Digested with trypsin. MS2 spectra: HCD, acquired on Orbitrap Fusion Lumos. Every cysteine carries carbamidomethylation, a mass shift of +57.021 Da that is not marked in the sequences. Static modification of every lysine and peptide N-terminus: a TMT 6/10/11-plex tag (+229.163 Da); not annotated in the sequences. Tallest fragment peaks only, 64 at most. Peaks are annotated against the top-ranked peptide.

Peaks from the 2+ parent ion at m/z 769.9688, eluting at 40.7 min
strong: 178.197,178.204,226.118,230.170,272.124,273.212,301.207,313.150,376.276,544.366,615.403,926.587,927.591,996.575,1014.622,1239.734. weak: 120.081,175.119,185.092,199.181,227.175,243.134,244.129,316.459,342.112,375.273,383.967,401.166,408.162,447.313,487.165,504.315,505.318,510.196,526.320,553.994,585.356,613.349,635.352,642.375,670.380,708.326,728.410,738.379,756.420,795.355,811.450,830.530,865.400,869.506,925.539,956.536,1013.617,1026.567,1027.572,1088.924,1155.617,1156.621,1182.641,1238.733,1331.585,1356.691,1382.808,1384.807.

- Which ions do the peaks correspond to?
  376.28 y(1) +K, 447.31 y(2) +A, 544.37 y(3) +P, 615.40 y(4) +A, 926.59 y(7) +PTL, 1013.62 y(8) +S, 1238.73 y(10) +PQ, 301.21 b(1) +A, 526.32 b(3) +PQ, 613.35 b(4) +S, 811.45 b(6) +PT, 273.21 a(1), 585.36 a(4), 313.15 int. PQS, 230.17 tag ion

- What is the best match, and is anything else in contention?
  APQSPTLAPAK
Probability: 99%

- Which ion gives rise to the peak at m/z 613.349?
  The peak at m/z 613.349 comes from b(4), that is, the first 4 residues (APQS), charge 1+.

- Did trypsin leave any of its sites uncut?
  No missed cleavages.